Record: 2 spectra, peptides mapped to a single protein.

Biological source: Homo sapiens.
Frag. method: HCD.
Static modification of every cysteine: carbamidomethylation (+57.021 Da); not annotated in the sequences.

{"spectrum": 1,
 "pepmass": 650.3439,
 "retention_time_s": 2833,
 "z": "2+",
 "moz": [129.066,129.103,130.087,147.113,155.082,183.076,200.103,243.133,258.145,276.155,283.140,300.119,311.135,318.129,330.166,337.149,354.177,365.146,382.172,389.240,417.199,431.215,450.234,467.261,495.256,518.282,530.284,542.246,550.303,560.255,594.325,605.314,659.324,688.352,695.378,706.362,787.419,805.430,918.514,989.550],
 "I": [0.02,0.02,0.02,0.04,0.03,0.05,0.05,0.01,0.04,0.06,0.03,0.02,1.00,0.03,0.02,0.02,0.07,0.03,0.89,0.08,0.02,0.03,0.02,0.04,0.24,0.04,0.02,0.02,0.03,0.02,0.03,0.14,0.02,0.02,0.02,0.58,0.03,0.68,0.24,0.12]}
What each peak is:
- 147.113: y1
- 276.155: y2
- 389.240: y3
- 518.282: y4
- 605.314: y5
- 706.362: y6
- 805.430: y7
- 918.514: y8
- 989.550: y9
- 183.076: b2
- 311.135: b3
- 382.172: b4
- 495.256: b5
- 594.325: b6
- 695.378: b7
- 129.103: y1-H2O
- 130.087: y1-NH3
- 258.145: y2-H2O
- 688.352: y6-H2O
- 787.419: y7-H2O
- 550.303: y10-H2O^2
- 365.146: b4-NH3
- 155.082: a2
- 283.140: a3
- 354.177: a4
- 467.261: a5
- 200.103: int. AQ
- 243.133: int. EL
- 300.119: int. TSE-H2O
- 318.129: int. TSE
- 330.166: int. SEL
- 417.199: int. VTSE
- 431.215: int. TSEL
Peptide: (-17.03)-QAQALVTSELEK
Certainty: 0.99

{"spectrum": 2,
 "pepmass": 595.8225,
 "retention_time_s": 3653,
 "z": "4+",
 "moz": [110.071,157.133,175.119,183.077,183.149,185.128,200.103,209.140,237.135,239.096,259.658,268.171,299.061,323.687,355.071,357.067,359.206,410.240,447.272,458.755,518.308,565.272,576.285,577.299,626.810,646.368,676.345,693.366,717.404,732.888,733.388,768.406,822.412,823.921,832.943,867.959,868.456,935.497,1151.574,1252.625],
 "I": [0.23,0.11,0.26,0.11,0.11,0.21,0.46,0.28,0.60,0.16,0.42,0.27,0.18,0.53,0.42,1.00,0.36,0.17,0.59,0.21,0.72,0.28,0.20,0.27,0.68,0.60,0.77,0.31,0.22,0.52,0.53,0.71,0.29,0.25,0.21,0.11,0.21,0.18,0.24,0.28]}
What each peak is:
- 175.119: y1
- 565.272: y4
- 693.366: y5
- 822.412: y6
- 935.497: y7
- 1151.574: y9
- 576.285: y9^2
- 1252.625: y10
- 626.810: y10^2
- 676.345: y11^2
- 732.888: y12^2
- 768.406: y13^2
- 867.959: y15^2
- 237.135: b2
- 447.272: b4
- 518.308: b5
- 259.658: b5^2
- 646.368: b6
- 323.687: b6^2
- 717.404: b7
- 359.206: b7^2
- 458.755: b9^2
- 823.921: y14-NH3^2
- 209.140: a2
- 157.133: int. LA-CO
- 185.128: int. LA
- 200.103: int. AQ
- 410.240: int. PLAQ
- 110.071: imm H
- 733.388: y12^2+i
- 868.456: y15^2+i
Peptide: HVPLAQAQALVTSELEKFQDR
Certainty: 0.99

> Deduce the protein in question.
Protein FAM136A (FAM136A, Q96C01).

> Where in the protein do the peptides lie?
HVPLAQAQALVTSELEKFQDR (58-78), QAQALVTSELEK (63-74).

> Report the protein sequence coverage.
15% of the protein: 21 of 138 residues.